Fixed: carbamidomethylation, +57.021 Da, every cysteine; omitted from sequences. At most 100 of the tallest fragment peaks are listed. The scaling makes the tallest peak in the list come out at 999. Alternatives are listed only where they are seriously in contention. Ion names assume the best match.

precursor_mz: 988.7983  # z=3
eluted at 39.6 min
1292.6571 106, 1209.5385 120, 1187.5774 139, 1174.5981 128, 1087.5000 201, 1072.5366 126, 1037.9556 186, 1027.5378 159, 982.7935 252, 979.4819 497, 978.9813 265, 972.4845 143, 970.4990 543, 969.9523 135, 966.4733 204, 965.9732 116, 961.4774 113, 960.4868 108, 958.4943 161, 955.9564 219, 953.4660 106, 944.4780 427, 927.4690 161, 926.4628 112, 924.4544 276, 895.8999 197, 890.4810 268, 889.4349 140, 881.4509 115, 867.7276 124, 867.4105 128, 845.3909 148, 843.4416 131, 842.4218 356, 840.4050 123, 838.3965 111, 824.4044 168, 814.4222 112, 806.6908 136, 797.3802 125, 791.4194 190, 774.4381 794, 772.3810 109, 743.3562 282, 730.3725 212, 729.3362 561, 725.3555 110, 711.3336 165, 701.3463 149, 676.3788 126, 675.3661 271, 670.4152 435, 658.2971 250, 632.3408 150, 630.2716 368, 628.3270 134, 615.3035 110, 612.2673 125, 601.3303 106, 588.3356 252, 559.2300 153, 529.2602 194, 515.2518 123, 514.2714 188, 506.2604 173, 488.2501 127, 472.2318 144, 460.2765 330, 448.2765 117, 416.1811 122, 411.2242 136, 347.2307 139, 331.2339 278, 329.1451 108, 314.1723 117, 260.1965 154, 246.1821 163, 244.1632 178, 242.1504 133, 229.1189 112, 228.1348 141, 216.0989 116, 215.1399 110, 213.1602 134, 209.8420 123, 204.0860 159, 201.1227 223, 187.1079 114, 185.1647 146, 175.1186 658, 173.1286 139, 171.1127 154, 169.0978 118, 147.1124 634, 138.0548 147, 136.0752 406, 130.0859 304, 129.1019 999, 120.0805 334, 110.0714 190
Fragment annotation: 147.1124 = y1 +K, 246.1821 = y2 +V, 347.2307 = y3 +T, 448.2765 = y4 +T, 676.3788 = y6 +Q(deam)V, 791.4194 = y7 +D, 890.4810 = y8 +V, 1027.5378 = y9 +H, 514.2714 = y9^2, 1174.5981 = y10 +F, 472.2318 = b3 +WER, 845.3909 = b6 +PFE, 944.4780 = b7 +V, 1072.5366 = b8 +K, 1187.5774 = b9 +D, 838.3965 = b13^2, 895.8999 = b14^2 +D, 1037.9556 = b16^2 +FH, 1087.5000 = b17^2 +V, 1209.5385 = b19^2 +DQ(deam), 129.1019 = y1-18, 130.0859 = y1-17, 926.4628 = b7-18, 982.7935 = precursor-18^3, 601.3303 = int. PFEVK, 110.0714 = imm(H), 120.0805 = imm(F)
Potential peptides:
1. WERPFEVKDTEEEDFHVDQ(deam)VTTVK, very strong
Mods: deamidation on Q19
Monoisotopic mass: 2963.3825 Da
Precursor error: -3.2 ppm
Explained intensity: 30%
Cleavages seen: 16 of 23
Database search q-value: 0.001
Protein's organism: Homo sapiens
Observed mass: 2963.373 Da

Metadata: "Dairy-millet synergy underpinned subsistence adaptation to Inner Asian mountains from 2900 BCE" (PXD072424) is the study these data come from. The origin of the sample is Homo sapiens. Recorded for this sample: material: dental calculus; extract: EDTA demineralization, FASP tryptic digest. Enzymatic digestion was performed using trypsin. Instrument = Q Exactive HF.